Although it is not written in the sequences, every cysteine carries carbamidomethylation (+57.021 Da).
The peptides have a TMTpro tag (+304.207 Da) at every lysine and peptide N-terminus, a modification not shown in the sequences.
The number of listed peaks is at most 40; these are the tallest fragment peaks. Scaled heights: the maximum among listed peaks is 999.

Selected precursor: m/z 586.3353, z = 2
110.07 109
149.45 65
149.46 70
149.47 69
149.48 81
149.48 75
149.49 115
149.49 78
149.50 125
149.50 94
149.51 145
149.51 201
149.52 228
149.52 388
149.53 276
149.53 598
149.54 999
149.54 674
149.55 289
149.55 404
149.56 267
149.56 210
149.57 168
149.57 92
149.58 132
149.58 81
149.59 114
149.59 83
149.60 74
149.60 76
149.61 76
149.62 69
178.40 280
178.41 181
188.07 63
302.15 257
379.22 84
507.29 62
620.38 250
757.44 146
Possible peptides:
- MALHLPW, 40%
Precursor neutral mass: 1170.656 Da
What each peak is:
| m/z | ion |
|---|---|
| 302.15 | y2 |
| 507.29 | b2 |
| 620.38 | b3 |
| 757.44 | b4 |
| 379.22 | b4++ |
| 110.07 | immonium H |

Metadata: Sample origin: Homo sapiens. Digest: trypsin. Acquisition details: instrument Orbitrap Fusion Lumos, fragmentation HCD.